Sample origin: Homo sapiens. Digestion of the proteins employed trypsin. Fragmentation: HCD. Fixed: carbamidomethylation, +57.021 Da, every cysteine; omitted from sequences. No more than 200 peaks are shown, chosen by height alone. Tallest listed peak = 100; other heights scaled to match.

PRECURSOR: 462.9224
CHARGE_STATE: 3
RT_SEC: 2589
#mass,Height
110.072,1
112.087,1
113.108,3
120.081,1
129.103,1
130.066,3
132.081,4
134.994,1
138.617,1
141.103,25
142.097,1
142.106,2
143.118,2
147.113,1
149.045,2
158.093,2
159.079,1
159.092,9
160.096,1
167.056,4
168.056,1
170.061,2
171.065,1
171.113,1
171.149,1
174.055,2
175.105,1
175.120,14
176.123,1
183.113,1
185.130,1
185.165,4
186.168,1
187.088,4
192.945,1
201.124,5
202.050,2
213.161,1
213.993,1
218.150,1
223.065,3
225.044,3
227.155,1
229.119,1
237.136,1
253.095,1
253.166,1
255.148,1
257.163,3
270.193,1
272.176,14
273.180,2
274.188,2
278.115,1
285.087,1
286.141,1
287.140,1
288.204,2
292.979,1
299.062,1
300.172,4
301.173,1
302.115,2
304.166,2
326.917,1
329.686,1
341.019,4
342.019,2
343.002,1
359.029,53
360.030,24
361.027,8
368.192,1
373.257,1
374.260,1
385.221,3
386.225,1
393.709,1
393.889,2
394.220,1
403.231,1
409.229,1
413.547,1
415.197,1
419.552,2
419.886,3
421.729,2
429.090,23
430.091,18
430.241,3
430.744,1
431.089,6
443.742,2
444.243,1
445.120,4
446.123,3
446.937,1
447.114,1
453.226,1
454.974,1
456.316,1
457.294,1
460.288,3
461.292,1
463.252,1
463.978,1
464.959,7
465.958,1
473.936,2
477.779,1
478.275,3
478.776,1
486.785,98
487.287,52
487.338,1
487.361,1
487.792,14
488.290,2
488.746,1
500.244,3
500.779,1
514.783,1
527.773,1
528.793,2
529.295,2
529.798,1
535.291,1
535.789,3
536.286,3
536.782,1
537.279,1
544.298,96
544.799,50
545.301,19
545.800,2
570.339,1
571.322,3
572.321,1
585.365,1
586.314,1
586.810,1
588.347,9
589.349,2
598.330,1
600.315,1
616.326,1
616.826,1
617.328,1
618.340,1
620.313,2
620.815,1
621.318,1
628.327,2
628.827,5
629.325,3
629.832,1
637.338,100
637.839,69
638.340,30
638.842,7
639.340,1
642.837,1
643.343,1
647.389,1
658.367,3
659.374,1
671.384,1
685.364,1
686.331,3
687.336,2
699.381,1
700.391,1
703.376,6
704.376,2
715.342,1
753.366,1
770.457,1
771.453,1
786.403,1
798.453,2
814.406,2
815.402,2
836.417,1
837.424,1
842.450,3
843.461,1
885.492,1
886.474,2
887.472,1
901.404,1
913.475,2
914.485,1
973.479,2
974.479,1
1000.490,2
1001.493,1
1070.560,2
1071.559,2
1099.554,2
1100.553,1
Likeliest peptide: IWDLRDQSVVR
Probability correct: 0.99
Modifications: none | Formula: C61H99N19O18 | Calculated mass: 1385.7415 Da | Error: +2.8 ppm | Bond coverage: 10 of 10 | From protein: Transducin-like enhancer protein 6 (TLE6, Q9H808) | Protein positions: 405-415 | Observed mass: 1385.745 Da | Residues the ladder does not order: none
What each peak is: 112.087 = imm(R-NH3), 158.093 = y1-NH3, 159.092 = imm(W), 160.096 = imm(W)+i, 175.120 = y1, 176.123 = y1+i, 201.124 = int(DL-CO), 229.119 = int(DL), 257.163 = y2-NH3, 270.193 = int(LR), 272.176 = a2, 273.180 = a2+i, 274.188 = y2, 300.172 = b2, 301.173 = b2+i, 302.115 = int(WD), 373.257 = y3, 385.221 = int(DLR), 386.225 = int(DLR)+i, 415.197 = b3, 421.729 = y7-NH3²⁺, 430.241 = y7²⁺, 430.744 = y7²⁺+i, 460.288 = y4, 461.292 = y4+i, 477.779 = y8-H2O²⁺, 478.275 = y8-NH3²⁺, 478.776 = y8-NH3²⁺+i, 486.785 = y8²⁺, 487.287 = y8²⁺+i, 487.792 = y8²⁺+2i, 488.290 = y8²⁺+3i, 500.244 = int(DLRD), 535.291 = y9-H2O²⁺, 535.789 = y9-NH3²⁺, 544.298 = y9²⁺, 544.799 = y9²⁺+i, 545.301 = y9²⁺+2i, 545.800 = y9²⁺+3i, 570.339 = y5-H2O, 571.322 = y5-NH3, 572.321 = y5-NH3+i, 588.347 = y5, 589.349 = y5+i, 628.327 = y10-H2O²⁺, 628.827 = y10-NH3²⁺, 629.325 = y10-NH3²⁺+i, 629.832 = y10-NH3²⁺+2i, 637.338 = y10²⁺, 637.839 = y10²⁺+i, 638.340 = y10²⁺+2i, 638.842 = y10²⁺+3i, 685.364 = y6-H2O, 703.376 = y6, 704.376 = y6+i, 842.450 = y7-NH3, 843.461 = y7-NH3+i, 1070.560 = y9-NH3, 1071.559 = y9-NH3+i